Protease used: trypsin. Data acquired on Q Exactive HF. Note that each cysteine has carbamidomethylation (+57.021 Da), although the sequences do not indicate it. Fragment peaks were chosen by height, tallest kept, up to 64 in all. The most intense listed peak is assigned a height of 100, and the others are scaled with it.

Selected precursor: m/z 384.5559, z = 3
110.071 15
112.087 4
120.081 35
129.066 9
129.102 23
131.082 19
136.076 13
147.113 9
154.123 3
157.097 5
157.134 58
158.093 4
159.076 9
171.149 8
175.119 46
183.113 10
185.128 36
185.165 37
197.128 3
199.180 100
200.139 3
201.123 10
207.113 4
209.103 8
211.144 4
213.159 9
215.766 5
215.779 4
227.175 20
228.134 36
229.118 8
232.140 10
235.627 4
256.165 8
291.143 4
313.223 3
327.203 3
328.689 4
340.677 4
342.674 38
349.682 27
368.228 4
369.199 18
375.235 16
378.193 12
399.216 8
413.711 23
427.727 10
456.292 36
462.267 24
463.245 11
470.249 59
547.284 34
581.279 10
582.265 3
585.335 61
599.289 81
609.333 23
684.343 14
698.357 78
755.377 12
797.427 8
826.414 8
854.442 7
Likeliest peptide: VIIAAHGN(+0.98)SLR (95%)
Modified residues: deamidation on N8; Calculated monoisotopic mass: 1150.6459 Da; Cleavages seen: 7 of 10; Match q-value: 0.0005; Neutral mass: 1150.646 Da; Residues the ladder does not order: V1-I2, G7-N8, S9-L10
What each peak is: y1 (175.119), y3 (375.235), y5 (547.284), y6 (684.343), y6(2+) (342.674), y7 (755.377), y7(2+) (378.193), y8 (826.414), y8(2+) (413.711), y9(2+) (470.249), b2 (213.159), y1-NH3 (158.093), a2 (185.165), int(IAA) (256.165), imm H (110.071), imm R-NH3 (112.087)